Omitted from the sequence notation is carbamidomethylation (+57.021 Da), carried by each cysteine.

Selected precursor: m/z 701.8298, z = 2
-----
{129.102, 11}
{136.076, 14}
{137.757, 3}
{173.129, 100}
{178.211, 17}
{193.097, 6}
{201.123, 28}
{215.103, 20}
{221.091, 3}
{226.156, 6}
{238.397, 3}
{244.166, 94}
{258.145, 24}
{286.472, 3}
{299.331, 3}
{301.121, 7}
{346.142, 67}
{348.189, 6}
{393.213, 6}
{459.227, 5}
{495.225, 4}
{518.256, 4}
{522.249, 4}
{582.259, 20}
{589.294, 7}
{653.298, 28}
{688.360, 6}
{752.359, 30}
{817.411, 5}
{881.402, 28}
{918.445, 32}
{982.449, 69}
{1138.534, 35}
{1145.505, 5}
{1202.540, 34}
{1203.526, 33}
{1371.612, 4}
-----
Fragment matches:
- 348.189: y3
- 495.225: y4
- 582.259: y5
- 653.298: y6
- 752.359: y7
- 881.402: y8
- 982.449: y9
- 1145.505: y10
- 1202.540: y11
- 201.123: b2
- 258.145: b3
- 522.249: b5
- 129.102: y1-H2O
- 518.256: y5-CH4SO
- 589.294: y6-CH4SO
- 688.360: y7-CH4SO
- 817.411: y8-CH4SO
- 1138.534: y11-CH4SO
- 173.129: a2
- 193.097: int GY-CO
- 221.091: int GY
- 136.076: immonium Y
Interpretation: SIGYTEVASM(+15.99)SNK
Match probability: 0.99
PTMs: oxidation on M10
Elemental formula: C58H95N15O23S
Precursor error: +0.3 ppm
Intensity explained: 61%
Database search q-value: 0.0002

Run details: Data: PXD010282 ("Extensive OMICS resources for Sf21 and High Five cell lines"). Organisms in this study: Spodoptera frugiperda and Trichoplusia ni. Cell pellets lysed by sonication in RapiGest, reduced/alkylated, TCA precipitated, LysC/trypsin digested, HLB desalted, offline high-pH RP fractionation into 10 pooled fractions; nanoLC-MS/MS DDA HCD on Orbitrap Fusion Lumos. Conditions of this sample: strain: High Five; material: cells; extract: tryptic peptides, high pH reversed-phase prefractionated; method: MaxQuant Andromeda peak list, HCD FTMS. Proteolysis: trypsin. The peak lists were processed by MaxQuant, which moves fragments of known charge to their 1+ m/z.